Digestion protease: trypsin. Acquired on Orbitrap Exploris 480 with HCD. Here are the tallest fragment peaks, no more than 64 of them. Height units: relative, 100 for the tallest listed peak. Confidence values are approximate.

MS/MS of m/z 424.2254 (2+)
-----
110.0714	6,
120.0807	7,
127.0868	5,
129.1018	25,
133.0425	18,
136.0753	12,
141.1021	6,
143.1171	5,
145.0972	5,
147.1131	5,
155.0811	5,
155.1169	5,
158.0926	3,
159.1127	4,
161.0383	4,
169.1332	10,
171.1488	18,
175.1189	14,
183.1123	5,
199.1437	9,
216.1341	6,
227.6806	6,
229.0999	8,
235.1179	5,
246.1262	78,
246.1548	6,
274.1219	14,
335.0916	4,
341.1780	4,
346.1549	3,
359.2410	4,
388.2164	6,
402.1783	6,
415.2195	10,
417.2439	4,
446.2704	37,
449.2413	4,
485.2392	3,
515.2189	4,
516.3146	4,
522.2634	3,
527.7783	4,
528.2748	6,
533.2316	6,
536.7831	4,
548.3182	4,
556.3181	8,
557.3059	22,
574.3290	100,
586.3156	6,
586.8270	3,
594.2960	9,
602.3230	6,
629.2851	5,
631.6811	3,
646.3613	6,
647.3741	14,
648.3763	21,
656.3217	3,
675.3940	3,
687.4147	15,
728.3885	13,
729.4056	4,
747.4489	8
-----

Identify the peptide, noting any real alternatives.
C[+57.0215]LQSLAR
ID confidence: near certain, 99%
Competing matches: nothing close

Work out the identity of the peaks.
{"a1": 133.0425, "y1-17": 158.0926, "y1": 175.1189, "a2": 246.1262, "y2": 246.1548, "b2": 274.1219, "y3": 359.2410, "b3": 402.1783, "precursor-18^2+": 415.2195, "y4": 446.2704, "y5-18": 556.3181, "y5-17": 557.3059, "y5": 574.3290, "y6": 687.4147}

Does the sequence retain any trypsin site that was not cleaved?
There are none.

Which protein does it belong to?
Septin-1 (SEPTIN1, Q8WYJ6), residues 298 to 304.

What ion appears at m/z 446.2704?
For m/z 446.2704, the assignment is y4: the last 4 residues (SLAR), charge 1+.